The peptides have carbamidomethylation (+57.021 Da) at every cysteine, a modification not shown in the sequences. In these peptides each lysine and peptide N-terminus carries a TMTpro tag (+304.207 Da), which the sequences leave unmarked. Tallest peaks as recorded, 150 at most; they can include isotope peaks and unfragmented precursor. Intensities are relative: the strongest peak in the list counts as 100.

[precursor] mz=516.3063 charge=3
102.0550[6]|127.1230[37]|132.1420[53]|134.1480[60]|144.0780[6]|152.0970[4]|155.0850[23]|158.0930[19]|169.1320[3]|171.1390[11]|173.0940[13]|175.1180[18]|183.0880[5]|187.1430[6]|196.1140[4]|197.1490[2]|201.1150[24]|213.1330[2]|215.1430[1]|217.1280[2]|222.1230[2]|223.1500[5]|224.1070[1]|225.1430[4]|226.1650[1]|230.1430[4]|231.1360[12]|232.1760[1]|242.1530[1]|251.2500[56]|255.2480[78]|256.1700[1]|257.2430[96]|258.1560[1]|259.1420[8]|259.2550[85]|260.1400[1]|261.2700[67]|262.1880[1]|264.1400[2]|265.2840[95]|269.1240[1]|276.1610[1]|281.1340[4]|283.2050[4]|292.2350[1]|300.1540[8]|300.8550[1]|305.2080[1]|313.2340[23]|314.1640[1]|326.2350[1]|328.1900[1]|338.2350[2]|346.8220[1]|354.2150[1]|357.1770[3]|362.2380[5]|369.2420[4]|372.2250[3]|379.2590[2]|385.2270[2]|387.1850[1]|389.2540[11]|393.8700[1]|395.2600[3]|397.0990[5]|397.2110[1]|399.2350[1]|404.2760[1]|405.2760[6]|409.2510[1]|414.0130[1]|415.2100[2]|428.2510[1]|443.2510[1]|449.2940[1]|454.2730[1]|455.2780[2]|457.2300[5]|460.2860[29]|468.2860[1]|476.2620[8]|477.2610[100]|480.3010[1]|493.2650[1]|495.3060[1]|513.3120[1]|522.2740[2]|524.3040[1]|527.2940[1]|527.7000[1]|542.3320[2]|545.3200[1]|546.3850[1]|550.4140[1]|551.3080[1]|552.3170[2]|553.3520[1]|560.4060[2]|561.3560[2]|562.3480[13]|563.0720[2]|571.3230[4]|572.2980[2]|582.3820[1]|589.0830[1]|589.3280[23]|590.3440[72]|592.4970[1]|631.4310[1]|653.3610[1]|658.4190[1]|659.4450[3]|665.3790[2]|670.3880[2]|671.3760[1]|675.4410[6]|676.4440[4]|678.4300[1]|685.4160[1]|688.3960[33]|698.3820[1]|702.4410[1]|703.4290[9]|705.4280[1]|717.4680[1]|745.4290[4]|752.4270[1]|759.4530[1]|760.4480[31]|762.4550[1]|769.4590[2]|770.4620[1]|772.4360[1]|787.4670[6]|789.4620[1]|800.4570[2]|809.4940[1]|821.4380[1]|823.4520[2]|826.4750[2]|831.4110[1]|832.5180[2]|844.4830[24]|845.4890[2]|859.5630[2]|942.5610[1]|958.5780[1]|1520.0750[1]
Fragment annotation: Imm-E 102.0550, reporter ion 127.1230, reporter ion 132.1420, reporter ion 134.1480, y1-NH3+ 158.0930, y1+ 175.1180, y2-H2O+ 258.1560, y2-NH3+ 259.1420, int(VEA) 300.1540, b1+ 362.2380, y3-NH3+ 372.2250, y7-H2O++ 385.2270, y4+ 460.2860, b2+ 477.2610, a3+ 562.3480, y5-H2O+ 571.3230, y5-NH3+ 572.2980, y5+ 589.3280, b3+ 590.3440, y6-H2O+ 670.3880, y6-NH3+ 671.3760, b4-H2O+ 685.4160, y6+ 688.3960, b4+ 703.4290, b5+ 760.4480, y7-H2O+ 769.4590, y7-H2O+ iso1 770.4620, y7+ 787.4670, y8-H2O+ 826.4750, y8+ 844.4830, y8+ iso1 845.4890, b7+ 958.5780
Ranked matches:
  GDLIGVVEALTR (prob. 99%)
Modifications: only the fixed ones
Elemental formula: C62[13C]7H120N16[15N]2O21
Backbone bonds with an ion: 9 of 11
Precursor neutral mass: 1545.897 Da
Order not fixed by the main ion series: A9-T11

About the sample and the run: The sample derives from Cricetulus griseus. Experimental condition: run type: fraction series; strain: CHO-K1 GS; material: cells; extract: tryptic peptides, high pH reversed-phase fraction; fraction: fraction 3. Proteolysis: trypsin. Spectra were acquired on timsTOF Pro.